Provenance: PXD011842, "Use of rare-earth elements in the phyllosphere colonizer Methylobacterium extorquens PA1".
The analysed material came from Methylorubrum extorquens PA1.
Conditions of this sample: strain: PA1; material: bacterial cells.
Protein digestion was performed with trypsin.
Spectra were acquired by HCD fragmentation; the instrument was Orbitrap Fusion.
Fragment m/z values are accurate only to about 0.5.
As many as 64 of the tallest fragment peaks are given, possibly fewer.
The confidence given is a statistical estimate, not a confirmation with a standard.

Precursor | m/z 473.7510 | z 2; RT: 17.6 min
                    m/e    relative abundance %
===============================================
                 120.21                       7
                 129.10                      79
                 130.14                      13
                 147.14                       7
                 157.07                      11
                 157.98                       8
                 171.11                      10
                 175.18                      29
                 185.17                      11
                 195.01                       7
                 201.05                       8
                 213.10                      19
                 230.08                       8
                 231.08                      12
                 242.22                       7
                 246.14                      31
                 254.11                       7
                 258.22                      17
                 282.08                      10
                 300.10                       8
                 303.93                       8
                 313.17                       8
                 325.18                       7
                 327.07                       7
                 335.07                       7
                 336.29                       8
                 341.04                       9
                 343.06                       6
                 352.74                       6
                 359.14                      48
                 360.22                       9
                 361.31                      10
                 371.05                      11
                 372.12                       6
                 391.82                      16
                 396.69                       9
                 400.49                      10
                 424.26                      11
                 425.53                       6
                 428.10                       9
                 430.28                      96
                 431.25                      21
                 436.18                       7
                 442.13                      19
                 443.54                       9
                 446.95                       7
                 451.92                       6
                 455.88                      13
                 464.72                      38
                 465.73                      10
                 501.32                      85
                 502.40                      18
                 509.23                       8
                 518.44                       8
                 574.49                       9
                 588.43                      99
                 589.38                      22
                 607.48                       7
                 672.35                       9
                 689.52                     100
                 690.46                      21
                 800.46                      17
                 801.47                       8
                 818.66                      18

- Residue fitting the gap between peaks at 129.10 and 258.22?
  The step is 129.12; glutamate (E) has residue mass 129.04 and matches it.

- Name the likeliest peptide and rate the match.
  * GAETSAALAR - very high, 99%

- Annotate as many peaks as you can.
    129.10 b2
  157.07 y1-H2O
  175.18 y1
  230.08 a3
  246.14 y2
  258.22 b3
  359.14 b4 or y3
  428.10 b5-H2O
  430.28 y4
  431.25 y4 M+1
  464.72 parent-H2O 2+
  501.32 y5
  502.40 y5 M+1
  588.43 y6
  589.38 y6 M+1
  689.52 y7
  690.46 y7 M+1
  800.46 y8-H2O
  818.66 y8

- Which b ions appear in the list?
  b2 and b3.